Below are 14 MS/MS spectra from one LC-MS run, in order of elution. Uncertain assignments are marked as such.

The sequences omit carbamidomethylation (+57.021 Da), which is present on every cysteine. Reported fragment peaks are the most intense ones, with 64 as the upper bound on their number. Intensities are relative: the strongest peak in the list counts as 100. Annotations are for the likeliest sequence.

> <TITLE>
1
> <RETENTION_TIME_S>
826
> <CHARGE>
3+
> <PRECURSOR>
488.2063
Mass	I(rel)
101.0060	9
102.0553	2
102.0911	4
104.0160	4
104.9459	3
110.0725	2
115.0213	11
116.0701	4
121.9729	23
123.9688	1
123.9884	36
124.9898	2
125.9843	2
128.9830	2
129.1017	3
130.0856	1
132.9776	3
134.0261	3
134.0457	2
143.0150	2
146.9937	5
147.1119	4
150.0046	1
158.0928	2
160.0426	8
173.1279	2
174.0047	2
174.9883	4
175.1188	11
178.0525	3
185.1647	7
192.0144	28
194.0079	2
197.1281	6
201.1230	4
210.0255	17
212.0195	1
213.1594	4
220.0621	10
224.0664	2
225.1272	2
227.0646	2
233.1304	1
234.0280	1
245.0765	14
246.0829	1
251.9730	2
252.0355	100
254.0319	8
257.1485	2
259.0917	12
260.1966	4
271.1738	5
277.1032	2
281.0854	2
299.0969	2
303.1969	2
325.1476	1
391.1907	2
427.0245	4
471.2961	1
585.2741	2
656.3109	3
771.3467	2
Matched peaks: no assignments
Interpretation: no reliable match

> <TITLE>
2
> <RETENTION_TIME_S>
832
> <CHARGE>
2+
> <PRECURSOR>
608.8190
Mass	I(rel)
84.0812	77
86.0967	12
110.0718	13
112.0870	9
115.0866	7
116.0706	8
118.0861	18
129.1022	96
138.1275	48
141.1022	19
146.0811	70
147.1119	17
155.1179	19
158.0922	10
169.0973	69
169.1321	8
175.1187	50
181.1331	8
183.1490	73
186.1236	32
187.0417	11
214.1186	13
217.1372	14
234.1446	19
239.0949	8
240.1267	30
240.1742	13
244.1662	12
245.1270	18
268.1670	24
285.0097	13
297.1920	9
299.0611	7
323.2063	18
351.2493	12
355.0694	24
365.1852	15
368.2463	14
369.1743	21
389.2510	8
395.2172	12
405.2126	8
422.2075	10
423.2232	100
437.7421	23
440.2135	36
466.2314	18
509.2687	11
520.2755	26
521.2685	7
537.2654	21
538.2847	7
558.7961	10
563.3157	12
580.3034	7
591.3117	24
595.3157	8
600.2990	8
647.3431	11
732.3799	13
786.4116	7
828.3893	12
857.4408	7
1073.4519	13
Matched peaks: y1+ at 175.1187, y3+ at 389.2510, y5+ at 647.3431, y7++ at 437.7421, b2+ at 214.1186, b7+ at 828.3893, y1-NH3+ at 158.0922, y6-NH3+ at 786.4116, y7-NH3+ at 857.4408, a2+ at 186.1236, p-NH3++ at 600.2990, Imm-L/I at 86.0967, Imm-R-NH3 at 112.0870
Interpretation: VNEAREELTR - very likely
Formula: C49H85N17O19
Monoisotopic mass: 1215.6208 Da
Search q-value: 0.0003
Order not shown by the fragments: V1-N2, A4-R5, L8-T9

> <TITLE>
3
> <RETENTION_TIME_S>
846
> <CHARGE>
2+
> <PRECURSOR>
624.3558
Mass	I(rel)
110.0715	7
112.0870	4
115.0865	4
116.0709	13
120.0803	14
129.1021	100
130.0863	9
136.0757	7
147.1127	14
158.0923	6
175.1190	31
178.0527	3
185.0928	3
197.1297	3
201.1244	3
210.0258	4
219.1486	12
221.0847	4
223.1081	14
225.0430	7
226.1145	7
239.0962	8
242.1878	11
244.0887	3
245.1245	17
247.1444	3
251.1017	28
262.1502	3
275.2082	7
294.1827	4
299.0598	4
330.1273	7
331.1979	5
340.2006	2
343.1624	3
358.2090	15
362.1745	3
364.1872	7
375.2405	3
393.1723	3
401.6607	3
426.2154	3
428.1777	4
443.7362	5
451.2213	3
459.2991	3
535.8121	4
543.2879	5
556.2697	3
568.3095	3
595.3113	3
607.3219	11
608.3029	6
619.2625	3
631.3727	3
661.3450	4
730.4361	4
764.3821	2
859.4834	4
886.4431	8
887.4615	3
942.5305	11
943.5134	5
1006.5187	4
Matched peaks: y1+ at 147.1127, y2+ at 275.2082, y5+ at 631.3727, y6+ at 730.4361, y7+ at 859.4834, y8+ at 1006.5187, b2+ at 242.1878, y1-H2O+ at 129.1021, y1-NH3+ at 130.0863
Interpretation: LKM[Oxidation]EVDQLKK - very likely
Formula: C54H98N14O17S
Monoisotopic mass: 1246.6955 Da
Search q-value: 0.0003
Order not shown by the fragments: L1-K2, D6-L8

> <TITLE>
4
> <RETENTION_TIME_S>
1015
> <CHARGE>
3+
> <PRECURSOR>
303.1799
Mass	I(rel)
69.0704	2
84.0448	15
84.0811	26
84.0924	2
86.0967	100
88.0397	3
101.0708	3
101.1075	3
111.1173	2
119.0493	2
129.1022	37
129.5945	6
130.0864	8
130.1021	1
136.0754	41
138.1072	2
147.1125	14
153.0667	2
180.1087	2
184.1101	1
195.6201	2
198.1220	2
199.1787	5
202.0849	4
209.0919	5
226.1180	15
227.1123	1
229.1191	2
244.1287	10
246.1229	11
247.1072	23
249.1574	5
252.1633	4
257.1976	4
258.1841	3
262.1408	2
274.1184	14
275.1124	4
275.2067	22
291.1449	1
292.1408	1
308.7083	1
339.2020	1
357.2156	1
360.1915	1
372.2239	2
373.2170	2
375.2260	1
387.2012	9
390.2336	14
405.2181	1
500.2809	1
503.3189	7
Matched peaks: y1+ at 147.1125, y2+ at 275.2067, y2++ at 138.1072, y3+ at 390.2336, y3++ at 195.6201, y4+ at 503.3189, y4++ at 252.1633, y5++ at 308.7083, b3+ at 405.2181, y1-H2O+ at 129.1022, y1-NH3+ at 130.0864, y2-H2O+ at 257.1976, y2-NH3+ at 258.1841, y2-NH3++ at 129.5945, y3-H2O+ at 372.2239, b2-H2O+ at 274.1184, b3-H2O+ at 387.2012, b4-H2O+ at 500.2809, a1+ at 101.0708, internal LD at 229.1191, internal DK at 244.1287, internal LDK at 357.2156, Imm-Q-NH3 at 84.0448, Imm-K-NH3 at 84.0811, Imm-L/I at 86.0967, Imm-D at 88.0397, Imm-K at 101.1075, Imm-Y at 136.0754
Interpretation: QYLLDKK - near certain
Formula: C42H70N10O12
Monoisotopic mass: 906.5175 Da
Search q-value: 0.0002
Order not shown by the fragments: Q1-Y2

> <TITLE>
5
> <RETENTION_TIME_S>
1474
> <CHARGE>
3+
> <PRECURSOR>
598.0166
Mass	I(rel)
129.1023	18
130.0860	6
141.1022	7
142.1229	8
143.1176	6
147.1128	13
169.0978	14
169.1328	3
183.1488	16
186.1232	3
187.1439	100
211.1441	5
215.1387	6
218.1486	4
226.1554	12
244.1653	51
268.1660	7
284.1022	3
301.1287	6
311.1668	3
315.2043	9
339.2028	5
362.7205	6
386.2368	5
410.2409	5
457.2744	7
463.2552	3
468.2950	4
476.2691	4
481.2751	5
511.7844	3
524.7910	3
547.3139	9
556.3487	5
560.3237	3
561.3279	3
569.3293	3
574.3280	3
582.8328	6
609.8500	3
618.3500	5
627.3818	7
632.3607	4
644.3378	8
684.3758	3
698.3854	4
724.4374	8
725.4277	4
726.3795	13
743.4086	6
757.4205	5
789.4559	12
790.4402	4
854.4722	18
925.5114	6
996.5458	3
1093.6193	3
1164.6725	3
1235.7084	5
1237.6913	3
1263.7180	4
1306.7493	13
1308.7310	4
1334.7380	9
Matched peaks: y1+ at 147.1128, y2+ at 244.1653, y3+ at 315.2043, y4+ at 386.2368, y5+ at 457.2744, y6+ at 556.3487, y7+ at 627.3818, y8+ at 724.4374, y8++ at 362.7205, y13++ at 684.3758, y15++ at 789.4559, b2+ at 215.1387, y1-H2O+ at 129.1023, y1-NH3+ at 130.0860, y2-H2O+ at 226.1554, b10-H2O++ at 574.3280, b11-H2O++ at 609.8500, a2+ at 187.1439, internal PA-CO at 141.1022, internal PA at 169.0978, internal IP-CO at 183.1488, internal IP at 211.1441, internal PAV at 268.1660, internal PAVA at 339.2028, internal PAVAA at 410.2409, internal PITR at 468.2950, internal PAVAAA at 481.2751, internal PITREE at 726.3795
Interpretation: TIPITREEKPAVAAAPK - near certain
Formula: C80H138N22O24
Monoisotopic mass: 1791.0254 Da
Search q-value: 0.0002
Order not shown by the fragments: T1-I2, P3-I4, T5-K9

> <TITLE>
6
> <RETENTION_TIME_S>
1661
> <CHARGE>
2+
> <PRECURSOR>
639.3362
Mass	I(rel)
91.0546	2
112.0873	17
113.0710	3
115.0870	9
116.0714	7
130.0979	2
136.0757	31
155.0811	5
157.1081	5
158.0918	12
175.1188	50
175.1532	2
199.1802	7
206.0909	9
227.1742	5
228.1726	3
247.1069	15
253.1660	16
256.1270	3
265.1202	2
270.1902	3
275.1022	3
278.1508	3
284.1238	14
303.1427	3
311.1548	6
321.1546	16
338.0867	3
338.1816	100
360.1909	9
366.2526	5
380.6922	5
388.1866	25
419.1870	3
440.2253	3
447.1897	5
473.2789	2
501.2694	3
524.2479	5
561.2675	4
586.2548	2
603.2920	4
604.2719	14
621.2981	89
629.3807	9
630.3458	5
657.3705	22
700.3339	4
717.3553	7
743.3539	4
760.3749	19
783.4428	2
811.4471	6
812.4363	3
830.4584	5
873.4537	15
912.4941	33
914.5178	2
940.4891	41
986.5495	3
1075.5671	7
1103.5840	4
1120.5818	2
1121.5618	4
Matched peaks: y1+ at 175.1188, y2+ at 338.1816, y4+ at 524.2479, y5+ at 621.2981, y5++ at 311.1548, b2+ at 275.1022, b3+ at 388.1866, b4+ at 501.2694, b5+ at 657.3705, b7+ at 811.4471, b8+ at 940.4891, y1-H2O+ at 157.1081, y1-NH3+ at 158.0918, y2-NH3+ at 321.1546, y5-H2O+ at 603.2920, y5-NH3+ at 604.2719, y6-NH3+ at 760.3749, y6-NH3++ at 380.6922, y7-NH3+ at 873.4537, y8-NH3+ at 986.5495, a2+ at 247.1069, a3+ at 360.1909, a4+ at 473.2789, a5+ at 629.3807, a8+ at 912.4941, internal PG at 155.0811, internal LL-CO at 199.1802, internal LL at 227.1742, internal LR at 270.1902, internal PGE at 284.1238, internal RPGE at 440.2253, internal PGEY at 447.1897, Imm-R-NH3 at 112.0873, Imm-Y at 136.0757
Interpretation: [Gln->pyro-Glu]-QYLLRPGEYR - near certain
Formula: C59H88N16O16
Monoisotopic mass: 1276.6564 Da
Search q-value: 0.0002
Order not shown by the fragments: Q1-Y2

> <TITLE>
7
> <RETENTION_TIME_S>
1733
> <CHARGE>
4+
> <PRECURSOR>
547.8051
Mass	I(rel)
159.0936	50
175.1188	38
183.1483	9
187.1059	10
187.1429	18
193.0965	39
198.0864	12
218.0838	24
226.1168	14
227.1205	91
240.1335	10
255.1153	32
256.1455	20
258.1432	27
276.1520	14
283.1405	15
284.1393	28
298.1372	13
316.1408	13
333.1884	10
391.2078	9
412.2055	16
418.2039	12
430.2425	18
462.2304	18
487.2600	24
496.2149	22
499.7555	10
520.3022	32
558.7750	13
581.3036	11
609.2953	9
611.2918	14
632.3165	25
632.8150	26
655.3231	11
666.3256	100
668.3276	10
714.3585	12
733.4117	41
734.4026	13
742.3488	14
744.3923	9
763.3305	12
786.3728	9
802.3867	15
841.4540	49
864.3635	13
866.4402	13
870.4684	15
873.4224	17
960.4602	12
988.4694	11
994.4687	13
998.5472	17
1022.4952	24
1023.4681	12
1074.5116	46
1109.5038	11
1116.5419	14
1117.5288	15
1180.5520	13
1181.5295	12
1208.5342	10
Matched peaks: y1+ at 175.1188, y3+ at 418.2039, y6+ at 763.3305, y7+ at 864.3635, y9+ at 1074.5116, b18-H2O++ at 998.5472
Interpretation: TKLIFVLGNKPLTSEENER - very likely
Formula: C97H162N26O31
Monoisotopic mass: 2187.1899 Da
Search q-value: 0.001
Order not shown by the fragments: T1-K10, P11-L12, S14-E16, N17-E18

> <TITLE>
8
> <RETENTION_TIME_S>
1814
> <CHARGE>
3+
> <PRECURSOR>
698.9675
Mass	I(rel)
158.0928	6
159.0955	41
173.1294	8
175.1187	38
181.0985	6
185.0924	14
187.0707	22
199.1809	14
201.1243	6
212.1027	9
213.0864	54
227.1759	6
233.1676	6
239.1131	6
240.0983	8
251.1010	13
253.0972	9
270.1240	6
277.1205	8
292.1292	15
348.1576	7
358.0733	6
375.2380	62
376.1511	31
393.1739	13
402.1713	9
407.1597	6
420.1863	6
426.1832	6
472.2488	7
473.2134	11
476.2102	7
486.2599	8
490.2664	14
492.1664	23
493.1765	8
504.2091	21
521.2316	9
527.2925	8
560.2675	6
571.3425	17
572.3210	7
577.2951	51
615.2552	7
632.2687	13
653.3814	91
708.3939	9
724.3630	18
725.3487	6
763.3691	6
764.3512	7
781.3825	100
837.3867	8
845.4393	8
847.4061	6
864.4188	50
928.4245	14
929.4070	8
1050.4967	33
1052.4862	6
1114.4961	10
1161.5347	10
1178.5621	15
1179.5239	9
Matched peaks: y1+ at 175.1187, y3+ at 375.2380, y4+ at 490.2664, y5+ at 577.2951, y6+ at 724.3630, y7+ at 781.3825, y8+ at 928.4245, y9+ at 1114.4961, b2+ at 187.0707, y1-NH3+ at 158.0928, y4-H2O+ at 472.2488, y5-NH3+ at 560.2675, y7-H2O+ at 763.3691, y7-NH3+ at 764.3512, y8-CH4SO+ at 864.4188, y9-CH4SO+ at 1050.4967, y10-CH4SO+ at 1178.5621, internal GFS at 292.1292, internal YPD at 376.1511, internal DYQ at 407.1597, internal YQQ at 420.1863, internal PDYQ at 504.2091, internal PDYQQ at 632.2687
Interpretation: GEYPDYQQWM[Oxidation]GFSDSIR - near certain
Formula: C93H127N23O31S
Monoisotopic mass: 2093.8789 Da
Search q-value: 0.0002
Order not shown by the fragments: G1-E2, Y3-Q8, S15-I16

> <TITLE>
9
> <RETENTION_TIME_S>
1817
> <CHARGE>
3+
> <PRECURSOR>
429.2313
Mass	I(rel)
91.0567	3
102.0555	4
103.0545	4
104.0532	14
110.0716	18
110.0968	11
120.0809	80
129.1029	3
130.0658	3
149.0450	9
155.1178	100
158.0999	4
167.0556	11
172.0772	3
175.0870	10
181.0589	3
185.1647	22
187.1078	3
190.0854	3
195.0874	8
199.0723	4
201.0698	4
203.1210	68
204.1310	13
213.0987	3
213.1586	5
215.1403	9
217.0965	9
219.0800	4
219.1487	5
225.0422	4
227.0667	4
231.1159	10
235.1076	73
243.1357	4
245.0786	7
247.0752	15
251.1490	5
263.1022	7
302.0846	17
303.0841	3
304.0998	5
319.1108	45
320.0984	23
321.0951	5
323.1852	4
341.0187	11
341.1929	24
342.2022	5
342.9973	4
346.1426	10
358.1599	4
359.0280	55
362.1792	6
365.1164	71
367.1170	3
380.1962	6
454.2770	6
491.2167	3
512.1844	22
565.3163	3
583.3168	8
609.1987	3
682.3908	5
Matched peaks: y2+ at 204.1310, y3+ at 341.1929, y4+ at 454.2770, y5+ at 583.3168, y6+ at 682.3908, b2+ at 213.1586, b3+ at 342.2022, y1-H2O+ at 129.1029, y2-NH3+ at 187.1078, y3-H2O+ at 323.1852, y5-H2O+ at 565.3163, a2+ at 185.1647, internal LED at 358.1599, internal EDFV at 491.2167, Imm-E at 102.0555, Imm-H at 110.0716, Imm-F at 120.0809
Interpretation: VLEDFVEIHGK - near certain
Formula: C59H92N14O18
Monoisotopic mass: 1284.6714 Da
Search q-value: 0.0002
Order not shown by the fragments: V1-L2, D4-F5, G10-K11

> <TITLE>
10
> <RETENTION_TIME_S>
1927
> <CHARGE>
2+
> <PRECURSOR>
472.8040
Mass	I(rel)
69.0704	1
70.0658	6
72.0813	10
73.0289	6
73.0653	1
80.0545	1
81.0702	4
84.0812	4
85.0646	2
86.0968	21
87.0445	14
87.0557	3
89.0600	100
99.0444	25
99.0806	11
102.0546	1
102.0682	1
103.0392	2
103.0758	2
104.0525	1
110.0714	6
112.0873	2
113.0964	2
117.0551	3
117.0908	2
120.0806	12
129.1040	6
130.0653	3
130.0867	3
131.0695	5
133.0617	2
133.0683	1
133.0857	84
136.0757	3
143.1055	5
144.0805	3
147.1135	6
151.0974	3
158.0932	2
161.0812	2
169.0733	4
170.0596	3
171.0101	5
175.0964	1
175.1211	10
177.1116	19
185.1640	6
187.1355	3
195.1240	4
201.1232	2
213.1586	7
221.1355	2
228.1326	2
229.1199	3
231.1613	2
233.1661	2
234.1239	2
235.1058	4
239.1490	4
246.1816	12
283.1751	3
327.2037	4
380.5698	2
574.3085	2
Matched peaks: no assignments
Interpretation: unidentified

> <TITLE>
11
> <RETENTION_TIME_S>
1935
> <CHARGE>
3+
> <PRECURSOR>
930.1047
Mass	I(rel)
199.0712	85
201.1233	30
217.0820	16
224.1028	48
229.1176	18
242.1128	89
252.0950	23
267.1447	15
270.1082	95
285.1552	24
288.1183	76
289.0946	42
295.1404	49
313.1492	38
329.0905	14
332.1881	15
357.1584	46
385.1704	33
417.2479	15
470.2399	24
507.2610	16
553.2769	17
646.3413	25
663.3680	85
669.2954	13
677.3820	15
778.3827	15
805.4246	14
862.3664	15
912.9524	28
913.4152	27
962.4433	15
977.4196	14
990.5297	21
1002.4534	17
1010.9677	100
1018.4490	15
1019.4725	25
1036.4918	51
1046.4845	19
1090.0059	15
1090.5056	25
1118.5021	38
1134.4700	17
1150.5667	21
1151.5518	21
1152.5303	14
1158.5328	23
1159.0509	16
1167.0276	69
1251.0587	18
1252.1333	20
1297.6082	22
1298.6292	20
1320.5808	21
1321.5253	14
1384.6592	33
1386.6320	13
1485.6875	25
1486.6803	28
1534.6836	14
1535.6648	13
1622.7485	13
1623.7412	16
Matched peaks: y5+ at 663.3680, y5++ at 332.1881, y6+ at 778.3827, y8+ at 1036.4918, y10++ at 669.2954, y15++ at 962.4433, y16++ at 1010.9677, y17++ at 1046.4845, y18++ at 1090.0059, b2+ at 217.0820, b3+ at 288.1183, b4+ at 385.1704, y5-NH3+ at 646.3413, y8-NH3+ at 1019.4725, y9-NH3+ at 1134.4700, y10-NH3+ at 1320.5808, y12-NH3+ at 1534.6836, y16-NH3++ at 1002.4534, y20-NH3++ at 1158.5328, b2-H2O+ at 199.0712, b3-H2O+ at 270.1082, internal PGS-H2O at 224.1028, internal PGS at 242.1128, internal APGS at 313.1492, internal PVC at 357.1584, internal PVCL at 470.2399, y18++ isotope at 1090.5056
Interpretation: [Acetyl]-SSAPAPGSAPVCLTLWDEEDFQGRR - very likely
Formula: C120H182N34O41S
Monoisotopic mass: 2787.2922 Da
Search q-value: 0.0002
Order not shown by the fragments: S1-S2, A5-G7, V11-L15, W16-D17, F21-R25

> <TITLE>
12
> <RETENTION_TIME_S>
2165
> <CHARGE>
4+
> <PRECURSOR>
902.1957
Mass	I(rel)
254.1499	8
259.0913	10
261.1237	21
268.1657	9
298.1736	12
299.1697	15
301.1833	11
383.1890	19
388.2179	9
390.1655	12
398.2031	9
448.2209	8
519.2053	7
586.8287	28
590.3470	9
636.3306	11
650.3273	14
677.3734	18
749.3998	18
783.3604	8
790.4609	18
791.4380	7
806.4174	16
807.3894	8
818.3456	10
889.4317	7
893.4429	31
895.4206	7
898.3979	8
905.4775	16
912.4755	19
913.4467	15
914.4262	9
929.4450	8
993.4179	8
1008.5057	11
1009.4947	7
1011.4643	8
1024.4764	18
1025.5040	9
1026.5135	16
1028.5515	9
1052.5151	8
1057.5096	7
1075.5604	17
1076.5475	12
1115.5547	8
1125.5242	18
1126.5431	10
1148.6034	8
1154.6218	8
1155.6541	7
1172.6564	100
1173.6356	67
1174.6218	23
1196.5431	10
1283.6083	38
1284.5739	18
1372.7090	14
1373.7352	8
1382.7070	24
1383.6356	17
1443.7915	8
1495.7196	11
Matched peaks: y5+ at 590.3470, y6+ at 677.3734, y7+ at 790.4609, y8+ at 905.4775, y11+ at 1172.6564, y11++ at 586.8287, y14+ at 1443.7915, b2+ at 261.1237, b3+ at 390.1655, b4+ at 519.2053, b31+++ at 1115.5547, y11-H2O+ at 1154.6218, internal SLP at 298.1736, internal LGQ at 299.1697, internal PGLD at 383.1890
Interpretation: M[Oxidation]IEEDTEEEEDKASVLGQLASLPGLDLSSLKDK - very likely
Formula: C152H253N37O61S
Monoisotopic mass: 3604.7553 Da
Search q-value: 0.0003
Order not shown by the fragments: M1-I2, D5-L19, A20-L22, P23-L25, S29-K31, D32-K33

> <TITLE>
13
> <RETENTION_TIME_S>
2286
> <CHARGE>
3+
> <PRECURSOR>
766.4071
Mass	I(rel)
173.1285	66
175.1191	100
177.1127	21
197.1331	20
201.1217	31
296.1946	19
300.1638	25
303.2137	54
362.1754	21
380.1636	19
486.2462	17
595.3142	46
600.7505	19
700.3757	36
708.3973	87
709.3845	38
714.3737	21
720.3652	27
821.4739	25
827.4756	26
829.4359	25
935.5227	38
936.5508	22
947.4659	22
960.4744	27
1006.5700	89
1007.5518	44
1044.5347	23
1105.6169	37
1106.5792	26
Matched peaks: y1+ at 175.1191, y2+ at 303.2137, y4+ at 595.3142, y5+ at 708.3973, y6+ at 821.4739, y7+ at 935.5227, y8+ at 1006.5700, y9+ at 1105.6169, b3++ at 177.1127, b6+ at 714.3737, b7+ at 827.4756
Interpretation: [Gln->pyro-Glu]-QIKPYTLM[Oxidation]SMVANLLYEKR - likely; alternatively [Gln->pyro-Glu]-QIKPYTLMSM[Oxidation]VANLLYEKR - long shot
Localization is not certain.

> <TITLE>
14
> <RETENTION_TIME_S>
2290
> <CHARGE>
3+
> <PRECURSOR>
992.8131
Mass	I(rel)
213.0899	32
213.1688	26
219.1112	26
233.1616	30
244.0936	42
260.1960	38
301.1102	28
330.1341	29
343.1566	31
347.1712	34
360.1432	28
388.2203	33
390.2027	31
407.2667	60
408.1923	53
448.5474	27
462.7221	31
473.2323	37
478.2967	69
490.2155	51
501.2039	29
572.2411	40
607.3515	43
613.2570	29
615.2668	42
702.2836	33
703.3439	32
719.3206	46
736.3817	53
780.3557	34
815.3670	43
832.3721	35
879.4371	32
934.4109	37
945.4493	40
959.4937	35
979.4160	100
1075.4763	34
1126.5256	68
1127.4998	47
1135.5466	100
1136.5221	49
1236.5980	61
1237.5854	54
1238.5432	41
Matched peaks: y2+ at 260.1960, y3+ at 407.2667, y4+ at 478.2967, y5+ at 607.3515, y6+ at 736.3817, y10+ at 1135.5466, y11+ at 1236.5980, b2+ at 219.1112, b3+ at 347.1712, b7+ at 832.3721, b8+ at 979.4160, b5-H2O+ at 572.2411, b6-NH3+ at 702.2836, b7-NH3+ at 815.3670, internal GEN at 301.1102, internal ENV at 343.1566, internal FLE at 390.2027, internal LM[Oxidation]F at 408.1923
Interpretation: FAQENELM[Oxidation]FLETSALTGENVEEAFLK - very likely
Formula: C132H202N30O46S
Monoisotopic mass: 2975.4110 Da
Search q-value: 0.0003
Order not shown by the fragments: F1-A2, E4-L7, F9-L15, G17-V20, L25-K26

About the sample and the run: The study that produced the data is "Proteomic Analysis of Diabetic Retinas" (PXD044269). Material from Mus musculus was analysed. Retina lysates in T-PER, SDS-PAGE with lanes cut into 3 fractions, in-gel trypsin digestion; nano-LC on a C18 column coupled to a Q Exactive HF-X, top-18 data-dependent MS2. Sample conditions: strain: C57BL/6J; material: retina; extract: global proteome (no glycan enrichment). Protein cleavage by trypsin. Acquired with HCD fragmentation.